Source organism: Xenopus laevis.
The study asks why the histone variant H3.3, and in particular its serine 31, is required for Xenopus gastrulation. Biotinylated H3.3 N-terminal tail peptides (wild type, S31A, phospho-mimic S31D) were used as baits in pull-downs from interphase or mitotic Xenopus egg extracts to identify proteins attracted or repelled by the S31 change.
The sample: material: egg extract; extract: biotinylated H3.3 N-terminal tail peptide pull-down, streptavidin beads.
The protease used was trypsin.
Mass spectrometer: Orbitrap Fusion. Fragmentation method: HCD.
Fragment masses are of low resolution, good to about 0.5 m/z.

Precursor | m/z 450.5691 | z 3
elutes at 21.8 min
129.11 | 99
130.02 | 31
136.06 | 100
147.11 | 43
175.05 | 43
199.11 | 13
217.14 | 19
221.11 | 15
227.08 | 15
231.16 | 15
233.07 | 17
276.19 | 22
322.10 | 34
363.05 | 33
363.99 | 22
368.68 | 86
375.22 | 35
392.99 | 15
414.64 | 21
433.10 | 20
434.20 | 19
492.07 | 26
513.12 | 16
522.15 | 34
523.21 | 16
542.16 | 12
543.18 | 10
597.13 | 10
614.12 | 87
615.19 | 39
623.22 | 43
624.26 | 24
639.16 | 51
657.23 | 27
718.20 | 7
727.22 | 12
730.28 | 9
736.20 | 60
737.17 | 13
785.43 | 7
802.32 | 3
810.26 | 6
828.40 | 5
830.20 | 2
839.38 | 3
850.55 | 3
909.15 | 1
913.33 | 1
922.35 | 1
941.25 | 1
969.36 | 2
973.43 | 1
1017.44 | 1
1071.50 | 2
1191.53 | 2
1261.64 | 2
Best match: RGGGGGGDITFVTR (confidence 0.99)
Elemental formula: C56H92N20O19; Calculated mass: 1348.6848 Da; Error: +0.5 ppm; Intensity explained: 59%; Backbone bonds with an ion: 7 of 13; Source protein: Myosin-9 (myh9.L, O93522)
Assigned peaks: 129.11 is a1 | 136.06 is b3^2 | 175.05 is y1 | 276.19 is y2 | 368.68 is y6^2 | 375.22 is y3 | 414.64 is b10^2 | 522.15 is y4 | 523.21 is y4 iso1 | 597.13 is y13^2 or b8-NH3 | 614.12 is b8 | 615.19 is b8 iso1 | 623.22 is y5 | 718.20 is y6-H2O | 727.22 is b9 | 736.20 is y6 | 737.17 is y6 iso1 | 810.26 is b10-H2O | 828.40 is b10